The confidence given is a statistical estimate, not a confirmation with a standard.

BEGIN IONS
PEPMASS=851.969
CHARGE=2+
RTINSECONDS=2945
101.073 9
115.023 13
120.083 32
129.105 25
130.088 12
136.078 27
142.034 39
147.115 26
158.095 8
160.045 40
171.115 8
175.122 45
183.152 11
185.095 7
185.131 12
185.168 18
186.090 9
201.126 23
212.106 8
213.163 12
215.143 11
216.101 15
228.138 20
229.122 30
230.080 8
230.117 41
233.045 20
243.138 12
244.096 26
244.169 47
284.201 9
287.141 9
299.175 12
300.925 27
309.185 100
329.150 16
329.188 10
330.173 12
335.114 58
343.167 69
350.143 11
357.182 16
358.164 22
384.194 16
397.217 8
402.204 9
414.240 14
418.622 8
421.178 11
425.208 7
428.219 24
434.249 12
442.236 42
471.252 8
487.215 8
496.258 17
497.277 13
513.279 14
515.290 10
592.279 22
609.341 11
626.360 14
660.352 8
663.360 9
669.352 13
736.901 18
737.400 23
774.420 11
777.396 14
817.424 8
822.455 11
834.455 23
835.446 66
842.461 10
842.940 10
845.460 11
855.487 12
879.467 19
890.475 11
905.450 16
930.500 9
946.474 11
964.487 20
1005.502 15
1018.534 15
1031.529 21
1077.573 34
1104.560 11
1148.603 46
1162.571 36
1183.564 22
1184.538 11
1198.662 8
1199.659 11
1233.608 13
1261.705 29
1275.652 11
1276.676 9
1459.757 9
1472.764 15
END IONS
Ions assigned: y1 = 147.115, y2 = 244.169, y4 = 496.258, y5 = 609.341, y7 = 835.446, y8 = 964.487, y9 = 1077.573, y10 = 1148.603, y11 = 1261.705, b2 = 228.138, b3 = 343.167, b4 = 442.236, b6 = 626.360, b13 = 1459.757, y1-H2O = 129.105, y1-NH3 = 130.088, y8-H2O = 946.474, b4-NH3 = 425.208, a4 = 414.240, int VLA = 284.201, int NDV = 329.150, int PEIHD = 592.279
Interpretation: INDVLALEPEIHDPK (confidence 0.99)
Mods: none
Calculated monoisotopic mass: 1701.8938 Da
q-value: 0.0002
Order not fixed by the main ion series: I1-N2, P9-E10, H12-D13

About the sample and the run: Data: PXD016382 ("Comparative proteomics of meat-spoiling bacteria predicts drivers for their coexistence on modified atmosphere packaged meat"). Recorded for this sample: material: bacterial cells; medium: meat simulation medium; time: exponential growth phase. Proteolytic enzyme: trypsin. MS instrument: Q Exactive HF-X | fragmentation: HCD.